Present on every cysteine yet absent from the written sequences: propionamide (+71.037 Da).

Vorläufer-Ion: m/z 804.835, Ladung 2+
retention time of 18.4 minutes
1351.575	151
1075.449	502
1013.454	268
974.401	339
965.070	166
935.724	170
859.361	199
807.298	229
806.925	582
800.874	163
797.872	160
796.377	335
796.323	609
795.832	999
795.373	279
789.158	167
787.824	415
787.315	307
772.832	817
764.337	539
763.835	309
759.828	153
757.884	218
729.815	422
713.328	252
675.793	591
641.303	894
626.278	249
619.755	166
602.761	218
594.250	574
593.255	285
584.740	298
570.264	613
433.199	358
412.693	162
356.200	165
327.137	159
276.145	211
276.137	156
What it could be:
  EEFQTDM(ox)AAHEER 0.99
Formula: C65H97N19O27S; Calculated mass: 1607.6522 Da; Backbone bonds with an ion: 7 of 12; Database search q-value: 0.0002; Protein match: Spectrin alpha chain, non-erythrocytic 1 (SPTAN1, Q13813); Protein positions: 192-204; Precursor neutral mass: 1607.655 Da
Fragment matches:
795.832  prec-H2O^2
641.303  y5
772.832  prec-CH4SO^2
570.264  y4
796.323  prec-NH3^2
675.793  y11^2
1075.449  y9
433.199  y3
974.401  y8
593.255  y10-H2O^2
795.373  y7-CH4SO
859.361  y7

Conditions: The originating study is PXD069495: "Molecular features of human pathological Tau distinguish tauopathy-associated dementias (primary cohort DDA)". The sample was obtained from Homo sapiens. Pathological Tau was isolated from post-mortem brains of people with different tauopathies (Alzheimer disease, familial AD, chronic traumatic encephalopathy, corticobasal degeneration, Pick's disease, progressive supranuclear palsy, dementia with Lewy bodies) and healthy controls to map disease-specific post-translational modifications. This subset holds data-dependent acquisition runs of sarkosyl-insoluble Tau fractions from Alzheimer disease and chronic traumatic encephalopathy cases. The sample: material: cerebral cortex; clinical group: chronic traumatic encephalopathy; extract: sarkosyl-insoluble fraction. Proteolytic enzyme: trypsin. Data acquired on timsTOF Pro.